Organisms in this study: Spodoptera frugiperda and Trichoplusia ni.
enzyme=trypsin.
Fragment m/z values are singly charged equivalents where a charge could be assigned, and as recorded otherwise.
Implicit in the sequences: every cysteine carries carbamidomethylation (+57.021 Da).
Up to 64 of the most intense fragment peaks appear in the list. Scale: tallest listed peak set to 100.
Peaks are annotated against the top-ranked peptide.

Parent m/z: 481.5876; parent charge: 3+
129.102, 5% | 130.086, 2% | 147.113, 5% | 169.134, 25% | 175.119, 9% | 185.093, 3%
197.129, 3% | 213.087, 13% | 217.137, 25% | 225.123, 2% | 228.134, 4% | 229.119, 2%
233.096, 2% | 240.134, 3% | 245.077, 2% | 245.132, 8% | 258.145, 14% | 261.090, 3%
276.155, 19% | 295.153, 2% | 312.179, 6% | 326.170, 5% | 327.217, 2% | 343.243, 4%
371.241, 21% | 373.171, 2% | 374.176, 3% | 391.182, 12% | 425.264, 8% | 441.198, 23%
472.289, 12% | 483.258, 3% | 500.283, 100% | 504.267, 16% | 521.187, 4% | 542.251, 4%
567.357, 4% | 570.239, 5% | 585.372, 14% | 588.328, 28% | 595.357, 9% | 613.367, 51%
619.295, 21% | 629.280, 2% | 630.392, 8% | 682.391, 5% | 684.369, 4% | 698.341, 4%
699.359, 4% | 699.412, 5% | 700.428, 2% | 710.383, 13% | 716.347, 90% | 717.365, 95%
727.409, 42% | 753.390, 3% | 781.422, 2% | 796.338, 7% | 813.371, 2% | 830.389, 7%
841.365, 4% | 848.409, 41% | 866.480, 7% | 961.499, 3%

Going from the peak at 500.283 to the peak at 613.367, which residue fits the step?
Gap of 113.084 observed, consistent with residue mass 113.084 for leucine or isoleucine (L/I).

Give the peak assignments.
129.10 is y1-H2O | 130.09 is y1-NH3 | 147.11 is y1 | 185.09 is internal PD-CO | 213.09 is internal PD | 228.13 is internal LN | 229.12 is internal DI | 245.08 is internal DE | 258.15 is y2-H2O | 276.16 is y2 | 326.17 is internal PDI | 343.24 is a3 | 371.24 is b3 | 373.17 is y3-H2O | 391.18 is y3 | 441.20 is internal PDID | 472.29 is a4 | 483.26 is b4-NH3 | 500.28 is b4 | 504.27 is y4 | 570.24 is internal PDIDE | 585.37 is a5 | 595.36 is b5-H2O | 613.37 is b5 | 619.30 is y5 | 698.34 is y6-H2O | 699.41 is a6 | 710.38 is b6-NH3 | 716.35 is y6 | 727.41 is b6 | 830.39 is y7

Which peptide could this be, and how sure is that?
- RTLELNPDIDEK (prob. 99%)

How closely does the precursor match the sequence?
A theoretical m/z of 481.5877 puts the error at -0.2 ppm.